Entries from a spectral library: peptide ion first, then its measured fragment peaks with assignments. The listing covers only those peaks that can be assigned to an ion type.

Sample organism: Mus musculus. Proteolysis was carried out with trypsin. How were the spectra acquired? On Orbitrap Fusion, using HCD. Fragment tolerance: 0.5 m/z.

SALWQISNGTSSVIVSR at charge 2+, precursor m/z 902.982
175.2; 8 y1 / 262.2; 16 y2 / 272.2; 23 b3
361.2; 18 y3 / 430.3; 8 a4 / 458.3; 18 b4
474.3; 14 y4 / 475.3; 6 y4 13C / 558.3; 4 a5
568.4; 6 b5-H2O / 569.3; 6 b5-NH3 / 586.3; 14 b5
587.4; 5 b5 13C / 660.5; 5 y6 / 665.6; 8 y13-H2O++
671.4; 6 a6 / 699.5; 10 b6 / 747.4; 14 y7
748.5; 5 y7 13C / 767.6; 6 y14++ / 848.5; 11 y8
872.5; 4 a8 / 905.5; 23 y9 / 906.6; 8 y9 13C
1019.6; 26 y10 / 1020.6; 10 y10 13C / 1088.6; 6 y11-H2O
1089.7; 9 y11-NH3 / 1090.7; 5 y11-NH3 13C / 1106.6; 100 y11
1107.6; 35 y11 13C / 1202.7; 7 y12-NH3 / 1219.7; 57 y12
1220.7; 24 y12 13C / 1314.7; 7 b13-NH3 / 1330.8; 11 y13-NH3
1331.7; 4 b13 / 1347.8; 28 y13 / 1348.7; 15 y13 13C
Confidence in the match: confident, 99%

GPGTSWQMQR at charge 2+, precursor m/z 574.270
127.1; 53 a2 / 155.1; 47 b2 / 175.1; 46 y1
212.1; 24 b3 / 285.2; 20 a4 or y2-H2O / 295.1; 19 b4-H2O
303.2; 24 y2 / 313.2; 22 b4 / 382.3; 14 b5-H2O
434.2; 26 y3 / 565.5; 86 precursor-H2O++ / 748.4; 59 y5
835.4; 100 y6 / 836.4; 58 y6 13C / 936.5; 32 y7
937.4; 16 y7 13C / 993.5; 76 y8 / 994.5; 50 y8 13C
Confidence in the match: confident, 99%

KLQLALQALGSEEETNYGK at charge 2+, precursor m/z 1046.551
129.2; 33 y1-H2O / 136.1; 18 imm Y / 147.1; 16 y1
204.1; 36 y2 / 242.2; 42 b2 / 352.3; 17 b3-H2O
367.2; 45 y3 / 370.2; 31 b3 / 455.4; 14 a4
481.3; 29 y4 / 483.4; 35 b4 / 526.4; 16 a5
537.3; 19 b5-NH3 / 554.4; 62 b5 / 555.4; 27 b5 13C
582.3; 33 y5 / 583.3; 14 y5 13C / 639.5; 17 a6
667.5; 75 b6 / 668.4; 22 b6 13C / 711.4; 26 y6
778.5; 13 b7-NH3 / 795.5; 47 b7 / 796.6; 21 b7 13C
840.4; 22 y7 / 866.6; 42 b8 / 867.6; 22 b8 13C
969.4; 14 y8 / 979.7; 65 b9 / 980.6; 31 b9 13C
1036.7; 17 b10 / 1037.9; 72 precursor-H2O++ / 1056.5; 26 y9
1105.8; 14 b11-H2O / 1113.5; 100 y10 / 1114.5; 55 y10 13C
1226.5; 66 y11 / 1227.5; 36 y11 13C / 1297.6; 68 y12
1298.6; 48 y12 13C / 1408.6; 22 y13-NH3 / 1425.7; 21 y13
1426.7; 16 y13 13C
Confidence in the match: confident, 99%

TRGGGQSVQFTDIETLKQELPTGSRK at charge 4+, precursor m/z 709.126
129.1; 47 y1-H2O / 147.2; 13 y1 / 258.1; 9 b2
436.5; 18 b9++ / 447.3; 7 y4 / 496.5; 12 y13+++
509.9; 11 b10++ / 557.3; 21 b6 / 572.4; 12 y10++ or y15+++
626.3; 38 b7-H2O / 644.4; 50 b7 / 645.5; 89 y6
646.4; 34 y6 13C / 743.4; 42 b8 / 871.5; 31 b9
899.6; 20 y16-H2O++ / 908.8; 66 y16++ / 982.3; 100 y17++
1037.3; 30 y18-H2O++ / 1046.3; 67 y18++ / 1143.7; 9 y10 or b21++
Confidence in the match: confident, 99%

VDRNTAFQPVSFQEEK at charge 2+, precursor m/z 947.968
129.1; 29 y1-H2O / 147.1; 14 y1 / 258.2; 28 y2-H2O
276.2; 18 y2 / 371.2; 9 b3 / 387.2; 10 y3-H2O
405.2; 13 y3 / 533.2; 16 y4 / 586.5; 9 b5
680.4; 17 y5 / 767.4; 45 y6 / 768.5; 12 y6 13C
804.5; 27 b7 / 841.2; 45 y14++ / 932.5; 100 b8
938.8; 41 precursor-H2O++ / 963.5; 81 y8 / 1029.6; 14 b9
1100.6; 18 a10 / 1111.7; 14 b10-NH3 / 1128.6; 38 b10
1129.7; 26 b10 13C / 1197.6; 14 b11-H2O / 1215.6; 18 b11
1216.6; 13 b11 13C / 1238.6; 11 y10 / 1309.8; 11 y11
1310.6; 8 y11 13C / 1362.7; 12 b12
Confidence in the match: confident, 99%

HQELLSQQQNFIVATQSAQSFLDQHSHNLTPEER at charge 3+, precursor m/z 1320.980
175.1; 45 y1 / 249.2; 33 b2-NH3 / 266.1; 92 b2
304.1; 42 y2 / 395.3; 33 b3 / 508.3; 39 b4
530.3; 67 y4 / 621.4; 64 b5 / 631.3; 44 y5
858.4; 56 y7 / 905.6; 64 y15++ / 1048.9; 72 y18++
1082.3; 57 y9 / 1119.6; 100 b20++ / 1188.5; 56 b10-H2O
1193.7; 59 b21++ / 1198.9; 56 y21++ / 1219.4; 66 y10
Confidence in the match: confident, 99%